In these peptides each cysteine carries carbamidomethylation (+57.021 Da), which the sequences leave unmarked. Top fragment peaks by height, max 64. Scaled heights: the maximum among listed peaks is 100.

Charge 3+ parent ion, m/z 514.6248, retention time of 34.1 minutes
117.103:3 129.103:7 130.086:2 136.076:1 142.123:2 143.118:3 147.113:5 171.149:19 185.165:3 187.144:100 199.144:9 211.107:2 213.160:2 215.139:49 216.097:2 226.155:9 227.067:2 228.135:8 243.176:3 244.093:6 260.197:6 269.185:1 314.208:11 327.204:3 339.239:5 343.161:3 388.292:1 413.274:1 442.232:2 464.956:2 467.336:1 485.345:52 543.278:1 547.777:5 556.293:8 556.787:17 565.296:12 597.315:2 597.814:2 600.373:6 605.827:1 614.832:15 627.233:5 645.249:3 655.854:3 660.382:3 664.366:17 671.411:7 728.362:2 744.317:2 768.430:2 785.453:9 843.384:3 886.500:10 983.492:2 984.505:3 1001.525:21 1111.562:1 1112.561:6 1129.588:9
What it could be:
- TLVVQDTNADPKIK, 99%
Mods: none
Formula: C67H116N18O23
Precursor mass error: +4.2 ppm
Intensity explained: 91%
Organism: Homo sapiens
Observed mass: 1540.853 Da
Order taken from the database: T1-L2
Explained peaks:
129.103,y1-H2O
130.086,y1-NH3
147.113,y1
171.149,internal VV-CO
185.165,internal LV-CO
187.144,a2
199.144,internal VV
213.160,internal LV
215.139,b2
216.097,internal TN
226.155,internal PK
228.135,internal VQ
243.176,y4^2+
244.093,internal QD
260.197,y2
314.208,b3
327.204,y6-H2O^2+
339.239,internal PKI
343.161,internal VQD
388.292,y3
413.274,b4
442.232,internal VVQD
467.336,y4-H2O
485.345,y4
556.293,y10-H2O^2+
556.787,y10-NH3^2+
565.296,y10^2+
600.373,y5
605.827,y11-H2O^2+
614.832,y11^2+
655.854,y12-NH3^2+
664.366,y12^2+
671.411,y6
768.430,y7-NH3
785.453,y7
886.500,y8
984.505,y9-NH3
1001.525,y9
1112.561,y10-NH3
1129.588,y10

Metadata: Sample: Homo sapiens. Cleavage enzyme: trypsin. Fragmentation | HCD.